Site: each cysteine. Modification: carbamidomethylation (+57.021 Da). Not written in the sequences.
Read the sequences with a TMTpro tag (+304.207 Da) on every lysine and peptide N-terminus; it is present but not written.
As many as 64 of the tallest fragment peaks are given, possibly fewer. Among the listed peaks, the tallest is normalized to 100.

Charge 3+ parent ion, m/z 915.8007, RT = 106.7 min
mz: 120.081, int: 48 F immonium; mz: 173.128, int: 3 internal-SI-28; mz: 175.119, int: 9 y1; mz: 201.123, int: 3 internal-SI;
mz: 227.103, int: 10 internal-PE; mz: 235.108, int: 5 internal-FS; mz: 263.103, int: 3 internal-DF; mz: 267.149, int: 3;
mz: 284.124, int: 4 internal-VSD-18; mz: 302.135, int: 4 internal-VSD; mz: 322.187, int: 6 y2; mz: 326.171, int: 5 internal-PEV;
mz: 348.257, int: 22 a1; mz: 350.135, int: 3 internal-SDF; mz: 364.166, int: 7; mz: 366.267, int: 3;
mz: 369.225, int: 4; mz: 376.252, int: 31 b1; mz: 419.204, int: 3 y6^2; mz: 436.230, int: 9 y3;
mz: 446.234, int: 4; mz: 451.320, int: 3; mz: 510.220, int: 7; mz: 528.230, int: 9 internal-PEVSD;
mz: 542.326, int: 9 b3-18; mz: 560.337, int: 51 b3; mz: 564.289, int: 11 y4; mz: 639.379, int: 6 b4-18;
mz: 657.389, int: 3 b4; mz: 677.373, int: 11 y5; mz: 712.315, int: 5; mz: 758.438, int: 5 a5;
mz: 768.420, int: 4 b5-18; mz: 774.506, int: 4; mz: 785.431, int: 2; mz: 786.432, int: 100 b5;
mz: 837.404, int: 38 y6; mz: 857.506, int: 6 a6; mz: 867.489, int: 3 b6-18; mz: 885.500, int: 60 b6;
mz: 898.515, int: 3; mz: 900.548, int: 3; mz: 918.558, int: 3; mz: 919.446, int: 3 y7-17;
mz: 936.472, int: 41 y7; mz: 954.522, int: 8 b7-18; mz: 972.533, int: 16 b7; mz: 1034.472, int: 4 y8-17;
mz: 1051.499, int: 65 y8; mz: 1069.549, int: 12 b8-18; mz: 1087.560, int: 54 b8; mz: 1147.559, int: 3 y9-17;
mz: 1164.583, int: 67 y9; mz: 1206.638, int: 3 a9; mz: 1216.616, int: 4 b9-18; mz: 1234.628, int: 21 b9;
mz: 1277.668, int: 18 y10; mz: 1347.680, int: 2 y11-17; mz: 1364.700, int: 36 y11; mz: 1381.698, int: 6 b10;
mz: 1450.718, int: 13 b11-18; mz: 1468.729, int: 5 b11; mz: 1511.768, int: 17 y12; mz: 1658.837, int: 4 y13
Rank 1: APSPEVSDFFSILDVCLQNFR
Match probability: 99%
Modifications: only the fixed ones; Molecular formula: C118[13C]7H190N28[15N]2O37S; Theoretical neutral mass: 2744.3804 Da; Mass error: -0.1 ppm; Matched intensity: 95%; Bonds covered: 19 of 20; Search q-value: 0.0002; From protein: Dedicator of cytokinesis 10 (Dock10, A0ABK0KZN9); Location: 1373-1393; Precursor neutral mass: 2744.380 Da; Residues whose order the peaks leave open: P2-S3

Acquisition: The sample is from Rattus norvegicus. Digestion was done with trypsin. Measurements were performed with Q Exactive HF as the instrument.